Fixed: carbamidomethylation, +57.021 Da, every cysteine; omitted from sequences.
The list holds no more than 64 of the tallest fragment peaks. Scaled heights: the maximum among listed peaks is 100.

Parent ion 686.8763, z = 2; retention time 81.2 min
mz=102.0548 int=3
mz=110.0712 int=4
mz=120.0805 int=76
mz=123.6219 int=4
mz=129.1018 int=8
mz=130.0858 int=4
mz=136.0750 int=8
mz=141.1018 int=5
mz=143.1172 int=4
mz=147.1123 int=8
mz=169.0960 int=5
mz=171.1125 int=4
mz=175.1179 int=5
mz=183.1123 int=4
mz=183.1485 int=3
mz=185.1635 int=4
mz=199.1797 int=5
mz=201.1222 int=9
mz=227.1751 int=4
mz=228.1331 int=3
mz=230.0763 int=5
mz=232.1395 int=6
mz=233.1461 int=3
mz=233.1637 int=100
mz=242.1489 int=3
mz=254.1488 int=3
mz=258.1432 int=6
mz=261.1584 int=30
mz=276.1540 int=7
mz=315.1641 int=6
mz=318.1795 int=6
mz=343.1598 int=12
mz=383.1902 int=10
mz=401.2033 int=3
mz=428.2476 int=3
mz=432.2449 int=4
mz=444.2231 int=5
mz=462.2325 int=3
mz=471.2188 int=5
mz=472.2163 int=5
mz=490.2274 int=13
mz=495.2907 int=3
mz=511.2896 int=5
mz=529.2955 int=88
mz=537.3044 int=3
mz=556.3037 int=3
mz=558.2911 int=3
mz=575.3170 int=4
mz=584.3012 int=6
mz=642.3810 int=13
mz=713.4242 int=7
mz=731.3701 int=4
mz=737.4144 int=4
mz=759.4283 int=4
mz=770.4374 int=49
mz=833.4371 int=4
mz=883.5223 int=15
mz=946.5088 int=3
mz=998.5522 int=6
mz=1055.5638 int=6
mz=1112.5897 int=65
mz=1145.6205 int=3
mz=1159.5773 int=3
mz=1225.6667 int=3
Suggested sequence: FLGGDIGALPGVEK - 0.99
Formula: C63H101N15O19 | Calculated monoisotopic mass: 1371.7398 Da | Mass error: -1.3 ppm | Explained intensity: 80% | Cleavages seen: 11 of 13 | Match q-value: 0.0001 | Protein match: C2 domain-containing protein (AXG93_1793s1400, A0A176WJ56) | Protein positions: 265-278 | Observed mass: 1371.738 Da
Annotation: 147.1123 [y1] | 276.1540 [y2] | 432.2449 [y4] | 529.2955 [y5] | 642.3810 [y6] | 770.4374 [y8] | 883.5223 [y9] | 998.5522 [y10] | 1055.5638 [y11] | 1112.5897 [y12] | 1225.6667 [y13] | 261.1584 [b2] | 318.1795 [b3] | 490.2274 [b5] | 731.3701 [b8] | 129.1018 [y1-H2O] | 130.0858 [y1-NH3] | 258.1432 [y2-H2O] | 511.2896 [y5-H2O] | 472.2163 [b5-H2O] | 233.1637 [a2] | 462.2325 [a5] | 143.1172 [LG-CO internal] | 171.1125 [LG internal] | 228.1331 [LGG internal] | 230.0763 [GGD internal] | 242.1489 [IGA internal] | 254.1488 [PGV internal] | 343.1598 [LGGD internal] | 383.1902 [PGVE internal] | 102.0548 [immonium E] | 120.0805 [immonium F]

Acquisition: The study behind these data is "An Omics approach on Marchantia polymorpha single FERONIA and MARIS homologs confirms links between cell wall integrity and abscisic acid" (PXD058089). This sample is of Marchantia polymorpha origin. The sample: run type: fraction series; material: thallus with rhizoids; pooled conditions: Tak-1, Tak-2, Mpfer-1, Mpmri-1; extract: strong cation exchange fractionation; fraction: SCX fraction 7. Proteins were proteolysed with trypsin. For these measurements the instrument was Q Exactive Plus and fragmentation was done by HCD.